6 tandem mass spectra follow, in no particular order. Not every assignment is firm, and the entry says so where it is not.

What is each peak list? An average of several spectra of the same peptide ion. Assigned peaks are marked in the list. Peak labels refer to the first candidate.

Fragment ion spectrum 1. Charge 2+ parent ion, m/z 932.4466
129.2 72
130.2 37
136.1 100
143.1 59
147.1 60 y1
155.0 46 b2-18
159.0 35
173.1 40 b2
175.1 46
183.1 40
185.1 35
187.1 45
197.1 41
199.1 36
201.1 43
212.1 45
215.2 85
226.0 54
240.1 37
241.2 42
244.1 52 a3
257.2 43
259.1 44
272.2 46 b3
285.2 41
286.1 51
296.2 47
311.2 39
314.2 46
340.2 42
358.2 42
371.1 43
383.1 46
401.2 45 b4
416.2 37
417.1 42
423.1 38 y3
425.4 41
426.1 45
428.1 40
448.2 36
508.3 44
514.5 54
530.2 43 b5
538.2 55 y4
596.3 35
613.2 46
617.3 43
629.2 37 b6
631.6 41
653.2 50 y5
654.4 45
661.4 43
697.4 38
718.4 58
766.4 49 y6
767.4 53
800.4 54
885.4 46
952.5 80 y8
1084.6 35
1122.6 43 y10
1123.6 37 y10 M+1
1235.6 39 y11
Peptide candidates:
* N(deam)GVEEVLGLGELN(deam)DFEK	99%

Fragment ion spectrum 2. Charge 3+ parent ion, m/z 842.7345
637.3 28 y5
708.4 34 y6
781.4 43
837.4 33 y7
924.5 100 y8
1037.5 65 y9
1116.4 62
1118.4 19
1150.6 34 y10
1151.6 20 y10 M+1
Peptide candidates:
* MVHN(deam)GIEYGDMQLISEAYDVLK	55%
* MVHNGIEYGDMQ(deam)LISEAYDVLK	35%
Positional isomers that this scan does not fully resolve.

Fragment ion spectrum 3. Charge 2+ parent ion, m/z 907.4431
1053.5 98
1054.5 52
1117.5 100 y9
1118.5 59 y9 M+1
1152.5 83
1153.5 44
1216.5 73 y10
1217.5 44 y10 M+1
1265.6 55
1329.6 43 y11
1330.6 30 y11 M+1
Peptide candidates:
* QDGALLVFDEVM(ox)TGFR	60%

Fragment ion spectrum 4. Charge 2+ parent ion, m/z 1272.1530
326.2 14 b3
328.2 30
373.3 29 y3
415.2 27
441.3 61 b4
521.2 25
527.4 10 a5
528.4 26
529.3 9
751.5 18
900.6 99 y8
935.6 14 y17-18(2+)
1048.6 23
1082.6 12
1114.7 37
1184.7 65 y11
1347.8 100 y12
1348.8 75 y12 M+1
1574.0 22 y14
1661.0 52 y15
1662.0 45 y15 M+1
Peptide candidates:
* NPNDNTQVSLIYANVSPDDILLK	90%

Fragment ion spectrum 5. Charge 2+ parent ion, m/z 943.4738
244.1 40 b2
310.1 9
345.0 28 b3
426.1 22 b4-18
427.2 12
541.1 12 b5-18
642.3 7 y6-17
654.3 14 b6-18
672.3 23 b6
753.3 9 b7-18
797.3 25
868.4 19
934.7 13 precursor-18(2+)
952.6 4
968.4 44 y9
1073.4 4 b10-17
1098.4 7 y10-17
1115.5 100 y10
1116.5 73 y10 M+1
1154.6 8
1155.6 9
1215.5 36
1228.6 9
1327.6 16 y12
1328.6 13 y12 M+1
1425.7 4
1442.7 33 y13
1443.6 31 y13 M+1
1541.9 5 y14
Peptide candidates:
* N(deam)QTVDLVFTAHPTQSAR	55%
* NQ(deam)TVDLVFTAHPTQSAR	45%
Positional isomers that this scan does not fully resolve.
Source protein: Phosphoenolpyruvate carboxylase 1 (PEP1, P04711)

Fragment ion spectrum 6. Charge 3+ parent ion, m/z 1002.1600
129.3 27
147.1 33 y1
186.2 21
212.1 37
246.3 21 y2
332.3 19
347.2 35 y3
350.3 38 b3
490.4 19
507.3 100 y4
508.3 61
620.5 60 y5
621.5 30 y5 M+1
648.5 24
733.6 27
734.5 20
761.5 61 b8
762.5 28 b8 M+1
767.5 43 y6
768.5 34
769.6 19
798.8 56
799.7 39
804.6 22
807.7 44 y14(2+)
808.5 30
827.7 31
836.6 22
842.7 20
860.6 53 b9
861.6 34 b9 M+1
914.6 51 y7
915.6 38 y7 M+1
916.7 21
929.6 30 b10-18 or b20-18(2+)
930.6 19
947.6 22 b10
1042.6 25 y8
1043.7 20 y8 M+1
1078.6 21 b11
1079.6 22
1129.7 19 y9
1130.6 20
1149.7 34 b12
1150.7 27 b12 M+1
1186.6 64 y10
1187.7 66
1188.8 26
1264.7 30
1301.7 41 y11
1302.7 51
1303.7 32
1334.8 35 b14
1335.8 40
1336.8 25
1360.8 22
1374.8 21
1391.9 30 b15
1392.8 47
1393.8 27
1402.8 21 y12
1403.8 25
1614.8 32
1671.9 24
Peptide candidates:
* LVHTGPGVVSMANAGPNTN(deam)GSQFFIC(cam)TVK	90%
* LVHTGPGVVSMANAGPNTNGSQ(deam)FFIC(cam)TVK	5%
Positional isomers that this scan does not fully resolve.

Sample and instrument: Biological source: Zea mays. Fragmentation: HCD. The fragment scans are low resolution (about ±0.5 m/z).